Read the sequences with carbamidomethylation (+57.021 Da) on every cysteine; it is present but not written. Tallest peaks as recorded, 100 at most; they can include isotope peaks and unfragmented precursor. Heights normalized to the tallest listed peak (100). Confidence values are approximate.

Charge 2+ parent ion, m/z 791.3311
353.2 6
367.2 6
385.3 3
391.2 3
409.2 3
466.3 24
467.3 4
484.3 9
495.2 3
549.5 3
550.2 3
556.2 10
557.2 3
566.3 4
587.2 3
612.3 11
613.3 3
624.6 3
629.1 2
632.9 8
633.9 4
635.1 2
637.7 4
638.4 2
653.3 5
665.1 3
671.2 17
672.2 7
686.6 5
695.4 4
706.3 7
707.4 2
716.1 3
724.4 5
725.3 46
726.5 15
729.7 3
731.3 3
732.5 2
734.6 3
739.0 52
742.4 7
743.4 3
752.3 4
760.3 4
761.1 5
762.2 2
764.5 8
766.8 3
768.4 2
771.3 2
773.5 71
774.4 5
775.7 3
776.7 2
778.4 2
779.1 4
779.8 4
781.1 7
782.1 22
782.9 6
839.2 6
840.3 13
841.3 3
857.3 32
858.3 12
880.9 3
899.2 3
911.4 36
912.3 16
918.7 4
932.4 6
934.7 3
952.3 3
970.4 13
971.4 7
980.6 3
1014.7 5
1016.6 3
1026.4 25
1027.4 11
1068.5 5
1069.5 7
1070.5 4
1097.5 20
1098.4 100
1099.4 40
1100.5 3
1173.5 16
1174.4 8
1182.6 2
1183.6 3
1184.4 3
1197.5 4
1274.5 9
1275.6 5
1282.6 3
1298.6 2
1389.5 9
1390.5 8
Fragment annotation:
391.2	y4-H2O
409.2	y4
495.2	b6-H2O
556.2	y5
557.2	y5 isotope
612.3	b7
613.3	b7 isotope
671.2	y6
672.2	y6 isotope
725.3	b8
726.5	b8 isotope
742.4	y7
743.4	y7 isotope
782.1	prec-H2O^2
840.3	b9
841.3	b9 isotope
857.3	y8
858.3	y8 isotope
911.4	b10
912.3	b10 isotope
970.4	y9
971.4	y9 isotope
1026.4	b11
1027.4	b11 isotope
1069.5	y10
1070.5	y10 isotope
1173.5	b12
1174.4	b12 isotope
1274.5	b13
1275.6	b13 isotope
1389.5	b14
1390.5	b14 isotope
Peptide call: APGGDDVIDADFTDSS, 99%
PTMs: none
Intensity explained: 41%
Bonds covered: 9 of 15
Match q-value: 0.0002
Protein: Uncharacterized protein (KP509_36G024300, A0A8T2QBC0)
Residues the ladder does not order: A1-D6

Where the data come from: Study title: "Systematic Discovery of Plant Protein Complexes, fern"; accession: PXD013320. The sample is from Ceratopteris richardii. Peptides were produced with trypsin as the protease. The instrument used was Orbitrap Fusion. Expect fragment mass errors of up to 0.5 m/z.